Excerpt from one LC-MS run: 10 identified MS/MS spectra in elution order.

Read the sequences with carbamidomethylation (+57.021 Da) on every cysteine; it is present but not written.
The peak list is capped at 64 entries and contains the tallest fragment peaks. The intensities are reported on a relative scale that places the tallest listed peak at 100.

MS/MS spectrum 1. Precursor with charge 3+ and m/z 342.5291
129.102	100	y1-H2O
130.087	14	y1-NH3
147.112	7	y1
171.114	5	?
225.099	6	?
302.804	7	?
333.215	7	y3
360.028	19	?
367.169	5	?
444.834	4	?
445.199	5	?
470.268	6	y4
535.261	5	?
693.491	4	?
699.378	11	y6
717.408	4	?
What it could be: {"TKPTQHSVK": 0.90}
Mods: none
Precursor mass error: -1.0 ppm

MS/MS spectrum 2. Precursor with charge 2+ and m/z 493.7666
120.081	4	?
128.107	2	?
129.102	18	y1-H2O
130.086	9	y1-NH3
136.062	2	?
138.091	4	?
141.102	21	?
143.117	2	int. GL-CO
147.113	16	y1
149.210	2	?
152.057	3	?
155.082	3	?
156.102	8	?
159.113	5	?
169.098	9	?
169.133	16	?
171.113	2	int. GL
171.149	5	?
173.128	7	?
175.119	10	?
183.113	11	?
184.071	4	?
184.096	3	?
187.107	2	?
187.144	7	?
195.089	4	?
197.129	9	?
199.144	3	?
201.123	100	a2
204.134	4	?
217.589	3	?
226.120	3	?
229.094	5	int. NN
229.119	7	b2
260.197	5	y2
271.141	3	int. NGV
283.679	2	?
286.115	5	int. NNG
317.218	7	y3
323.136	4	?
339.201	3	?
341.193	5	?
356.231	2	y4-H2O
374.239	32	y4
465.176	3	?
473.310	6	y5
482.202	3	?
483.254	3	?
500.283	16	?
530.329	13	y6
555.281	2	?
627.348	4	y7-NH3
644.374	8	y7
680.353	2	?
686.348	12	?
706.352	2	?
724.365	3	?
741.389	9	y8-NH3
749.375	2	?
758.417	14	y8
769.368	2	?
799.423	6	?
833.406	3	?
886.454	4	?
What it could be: {"DLNNGVGGLK": 0.99}
Mods: none
Precursor mass error: -0.6 ppm

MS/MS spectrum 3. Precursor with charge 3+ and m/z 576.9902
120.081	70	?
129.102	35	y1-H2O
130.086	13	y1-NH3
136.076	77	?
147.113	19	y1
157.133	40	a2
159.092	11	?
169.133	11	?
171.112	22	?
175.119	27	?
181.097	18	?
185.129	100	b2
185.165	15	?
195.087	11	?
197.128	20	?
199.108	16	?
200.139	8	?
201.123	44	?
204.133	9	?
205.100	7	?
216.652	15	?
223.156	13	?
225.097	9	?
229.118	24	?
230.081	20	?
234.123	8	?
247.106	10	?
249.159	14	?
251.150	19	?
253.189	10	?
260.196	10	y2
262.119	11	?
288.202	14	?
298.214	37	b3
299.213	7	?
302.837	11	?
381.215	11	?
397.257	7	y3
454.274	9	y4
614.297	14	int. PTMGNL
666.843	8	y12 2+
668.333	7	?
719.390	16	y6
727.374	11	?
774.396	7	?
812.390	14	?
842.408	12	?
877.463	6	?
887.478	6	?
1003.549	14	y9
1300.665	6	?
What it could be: {"IALVPTMGNLHQGHLK": 0.99}
Mods: none
Precursor mass error: -1.0 ppm
Taxon: Proteus mirabilis

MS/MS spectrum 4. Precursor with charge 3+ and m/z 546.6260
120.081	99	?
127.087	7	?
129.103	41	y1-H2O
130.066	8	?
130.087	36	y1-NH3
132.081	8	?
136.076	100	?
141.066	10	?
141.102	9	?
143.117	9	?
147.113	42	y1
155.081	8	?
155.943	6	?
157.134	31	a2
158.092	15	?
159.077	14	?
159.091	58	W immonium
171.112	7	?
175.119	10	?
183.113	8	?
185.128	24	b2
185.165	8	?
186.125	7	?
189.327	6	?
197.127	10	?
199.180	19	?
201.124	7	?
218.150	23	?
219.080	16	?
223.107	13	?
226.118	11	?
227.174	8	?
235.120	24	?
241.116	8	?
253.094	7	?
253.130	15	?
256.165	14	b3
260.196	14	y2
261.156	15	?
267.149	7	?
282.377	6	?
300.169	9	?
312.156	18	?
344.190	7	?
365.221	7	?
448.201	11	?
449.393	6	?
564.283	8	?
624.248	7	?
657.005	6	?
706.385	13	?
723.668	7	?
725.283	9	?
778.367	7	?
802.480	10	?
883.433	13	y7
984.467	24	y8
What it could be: {"IAALWVTHDQNEIK": 0.90}
Mods: none
Precursor mass error: -0.7 ppm
Taxon: Proteus mirabilis

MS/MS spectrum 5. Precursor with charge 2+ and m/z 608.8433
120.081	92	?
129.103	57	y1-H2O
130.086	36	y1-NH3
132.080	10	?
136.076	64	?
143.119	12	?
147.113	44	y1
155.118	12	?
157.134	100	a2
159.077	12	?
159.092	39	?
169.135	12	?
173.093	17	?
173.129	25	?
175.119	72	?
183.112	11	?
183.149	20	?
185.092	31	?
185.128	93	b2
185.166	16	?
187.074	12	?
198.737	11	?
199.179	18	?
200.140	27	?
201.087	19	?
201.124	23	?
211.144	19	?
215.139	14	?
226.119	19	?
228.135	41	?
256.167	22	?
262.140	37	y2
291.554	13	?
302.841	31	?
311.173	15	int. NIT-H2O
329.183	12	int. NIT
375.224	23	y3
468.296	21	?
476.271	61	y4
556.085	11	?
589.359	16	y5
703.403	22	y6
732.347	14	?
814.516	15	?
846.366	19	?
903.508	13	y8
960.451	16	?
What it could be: {"IAESINITLDK": 0.99}
Mods: none
Precursor mass error: +0.8 ppm
Taxon: Proteus mirabilis

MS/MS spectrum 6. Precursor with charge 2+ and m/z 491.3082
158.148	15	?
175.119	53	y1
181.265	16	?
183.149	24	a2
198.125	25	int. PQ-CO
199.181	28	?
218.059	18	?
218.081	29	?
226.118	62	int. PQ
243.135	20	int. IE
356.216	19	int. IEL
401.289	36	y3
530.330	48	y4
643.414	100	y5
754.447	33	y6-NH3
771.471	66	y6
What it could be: {"LPQIELLR": 0.99}
Mods: none
Precursor mass error: -0.0 ppm
Taxon: Proteus mirabilis

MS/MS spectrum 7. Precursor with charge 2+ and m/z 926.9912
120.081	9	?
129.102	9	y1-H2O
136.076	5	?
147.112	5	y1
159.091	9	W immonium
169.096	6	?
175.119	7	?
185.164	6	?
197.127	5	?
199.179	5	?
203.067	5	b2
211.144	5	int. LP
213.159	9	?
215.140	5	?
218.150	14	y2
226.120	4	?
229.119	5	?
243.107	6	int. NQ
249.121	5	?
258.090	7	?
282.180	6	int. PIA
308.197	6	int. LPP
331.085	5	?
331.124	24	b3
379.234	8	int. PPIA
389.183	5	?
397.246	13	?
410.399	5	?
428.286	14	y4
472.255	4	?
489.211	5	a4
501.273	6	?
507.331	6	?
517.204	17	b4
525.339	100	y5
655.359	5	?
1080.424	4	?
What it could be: {"SDQWINQTELLPPIAK": 0.90}
Mods: none
Precursor mass error: -2.8 ppm
Taxon: Proteus mirabilis

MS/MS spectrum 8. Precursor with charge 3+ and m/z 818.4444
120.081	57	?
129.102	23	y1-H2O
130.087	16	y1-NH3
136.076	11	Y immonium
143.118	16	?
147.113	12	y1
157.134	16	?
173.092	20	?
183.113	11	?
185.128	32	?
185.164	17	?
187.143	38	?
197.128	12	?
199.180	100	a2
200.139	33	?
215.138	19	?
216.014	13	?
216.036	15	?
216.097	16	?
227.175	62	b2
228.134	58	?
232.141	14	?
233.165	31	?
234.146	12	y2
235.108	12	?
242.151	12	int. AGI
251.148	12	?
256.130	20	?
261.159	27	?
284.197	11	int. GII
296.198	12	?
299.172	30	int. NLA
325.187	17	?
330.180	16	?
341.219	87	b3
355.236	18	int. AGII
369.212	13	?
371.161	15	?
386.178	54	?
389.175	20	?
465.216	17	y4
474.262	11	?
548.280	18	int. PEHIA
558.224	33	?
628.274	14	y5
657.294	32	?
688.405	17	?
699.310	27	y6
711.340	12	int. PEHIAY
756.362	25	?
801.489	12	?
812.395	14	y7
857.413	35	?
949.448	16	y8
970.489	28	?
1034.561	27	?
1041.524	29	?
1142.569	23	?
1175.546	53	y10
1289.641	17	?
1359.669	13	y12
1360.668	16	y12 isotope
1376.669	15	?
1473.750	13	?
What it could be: {"IINLASQAGIIALPEHIAYCASK": 0.99}
Mods: only the fixed ones
Precursor mass error: -1.4 ppm
Taxon: Proteus mirabilis

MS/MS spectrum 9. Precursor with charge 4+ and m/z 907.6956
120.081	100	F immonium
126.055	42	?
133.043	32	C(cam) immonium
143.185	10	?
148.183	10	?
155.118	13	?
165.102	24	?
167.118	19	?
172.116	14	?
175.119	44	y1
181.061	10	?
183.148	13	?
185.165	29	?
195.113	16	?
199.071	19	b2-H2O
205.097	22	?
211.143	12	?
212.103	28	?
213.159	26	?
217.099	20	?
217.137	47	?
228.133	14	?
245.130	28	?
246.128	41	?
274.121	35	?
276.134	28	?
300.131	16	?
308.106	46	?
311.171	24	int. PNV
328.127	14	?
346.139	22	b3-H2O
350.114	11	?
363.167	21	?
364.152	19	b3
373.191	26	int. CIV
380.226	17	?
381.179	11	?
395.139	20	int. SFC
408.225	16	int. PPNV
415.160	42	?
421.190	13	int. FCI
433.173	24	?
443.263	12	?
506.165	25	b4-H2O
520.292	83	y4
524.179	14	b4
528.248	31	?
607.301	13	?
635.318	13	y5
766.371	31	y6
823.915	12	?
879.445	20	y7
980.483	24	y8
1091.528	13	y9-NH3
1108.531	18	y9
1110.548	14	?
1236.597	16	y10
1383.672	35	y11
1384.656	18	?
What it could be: {"ESFCIVIPPPNVTGSLHMGHAFQQTIMDTMIR": 0.90}
Mods: only the fixed ones
Precursor mass error: +0.7 ppm
Taxon: Proteus mirabilis

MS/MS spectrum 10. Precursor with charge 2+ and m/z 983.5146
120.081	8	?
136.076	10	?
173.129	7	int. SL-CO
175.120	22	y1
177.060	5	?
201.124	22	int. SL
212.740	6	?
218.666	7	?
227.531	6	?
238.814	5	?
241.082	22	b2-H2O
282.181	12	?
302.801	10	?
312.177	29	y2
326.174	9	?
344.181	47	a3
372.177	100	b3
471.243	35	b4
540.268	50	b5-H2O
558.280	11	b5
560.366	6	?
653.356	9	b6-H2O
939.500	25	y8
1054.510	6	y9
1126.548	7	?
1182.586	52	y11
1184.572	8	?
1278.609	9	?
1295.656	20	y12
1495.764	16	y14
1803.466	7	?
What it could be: {"(+42.01)-TDIVSLLGADANSLLEHR": 0.99}
Mods: acetylation on the N-terminus
Precursor mass error: -1.1 ppm
Taxon: Proteus mirabilis

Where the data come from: The study covers Candida albicans and Proteus mirabilis HI4320. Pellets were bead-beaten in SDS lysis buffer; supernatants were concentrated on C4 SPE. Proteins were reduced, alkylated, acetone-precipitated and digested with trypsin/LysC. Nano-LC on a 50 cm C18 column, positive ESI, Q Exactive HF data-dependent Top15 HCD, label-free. Conditions of this sample: strain: HI4320; medium: KBM cell culture medium; treatment: none (unconditioned medium); time: 5 h. Proteolysis was carried out with trypsin. Tandem mass spectra were obtained on Q Exactive HF.